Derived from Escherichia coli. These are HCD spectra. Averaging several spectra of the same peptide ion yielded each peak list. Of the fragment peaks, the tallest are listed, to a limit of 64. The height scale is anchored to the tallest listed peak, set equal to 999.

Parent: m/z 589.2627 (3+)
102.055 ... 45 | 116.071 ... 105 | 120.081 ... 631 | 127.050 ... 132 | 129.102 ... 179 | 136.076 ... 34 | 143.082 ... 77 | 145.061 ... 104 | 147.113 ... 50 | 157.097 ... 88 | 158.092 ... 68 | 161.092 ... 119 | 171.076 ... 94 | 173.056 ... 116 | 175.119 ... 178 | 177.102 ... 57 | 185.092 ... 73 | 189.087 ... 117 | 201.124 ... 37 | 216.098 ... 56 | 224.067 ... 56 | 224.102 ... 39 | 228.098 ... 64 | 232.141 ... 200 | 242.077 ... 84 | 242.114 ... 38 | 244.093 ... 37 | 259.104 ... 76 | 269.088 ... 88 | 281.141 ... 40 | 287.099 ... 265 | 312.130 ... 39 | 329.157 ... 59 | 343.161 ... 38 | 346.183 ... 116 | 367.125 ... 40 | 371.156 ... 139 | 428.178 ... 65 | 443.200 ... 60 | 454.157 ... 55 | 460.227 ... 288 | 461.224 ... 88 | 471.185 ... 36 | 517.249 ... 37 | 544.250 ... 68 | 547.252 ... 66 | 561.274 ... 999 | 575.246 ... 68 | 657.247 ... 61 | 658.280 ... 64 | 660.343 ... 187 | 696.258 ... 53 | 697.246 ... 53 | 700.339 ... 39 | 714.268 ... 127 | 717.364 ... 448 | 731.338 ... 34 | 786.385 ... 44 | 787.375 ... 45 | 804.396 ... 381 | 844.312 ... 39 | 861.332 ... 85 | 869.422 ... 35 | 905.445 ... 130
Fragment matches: 175.119 = y1 +R | 232.141 = y2 +G | 346.183 = y3 +N | 460.227 = y4 +N | 561.274 = y5 +T | 281.141 = y5^2+ | 660.343 = y6 +V | 717.364 = y7 +G | 804.396 = y8 +S | 905.445 = y9 +T | 173.056 = b2 +N[+0.9840]G | 287.099 = b3 +N | 471.185 = b5 +PS | 657.247 = b7 +GE | 714.268 = b8 +G | 861.332 = b9 +F | 158.092 = y1-NH3 | 329.157 = y3-NH3 | 443.200 = y4-NH3 | 544.250 = y5-NH3 | 700.339 = y7-NH3 | 786.385 = y8-H2O | 787.375 = y8-NH3 | 731.338 = y15-H2O^2+ | 269.088 = b3-H2O | 367.125 = b4-NH3 | 454.157 = b5-NH3 | 696.258 = b8-H2O | 697.246 = b8-NH3 | 844.312 = b9-NH3 | 145.061 = a2 | 259.104 = a3 | 129.102 = internal-GV-CO | 157.097 = internal-GV | 161.092 = internal-TS-CO | 171.076 = internal-TS-H2O | 185.092 = internal-PS | 189.087 = internal-TS | 201.124 = internal-VT | 216.098 = internal-TN | 224.102 = internal-PSG-H2O | 242.114 = internal-PSG | 244.093 = internal-GEG | 371.156 = internal-PSGE | 428.178 = internal-PSGEG | 575.246 = internal-PSGEGF | 102.055 = imm E | 120.081 = imm F | 461.224 = y4 isotope
Assignment: N[+0.9840]GNPSGEGFTSGVTNNGR - fairly confident or NGN[+0.9840]PSGEGFTSGVTNNGR - doubtful
Localization is not certain.
Modifications: deamidation on N1 | Molecular formula: C70H108N24O30 | Intensity explained: 87% | Bonds covered: 14 of 17 | Source protein: Outer membrane porin C (ompC, P06996) | Protein positions: 174-191 | Residues the ladder does not order: N1-G2, P4-S5, G6-E7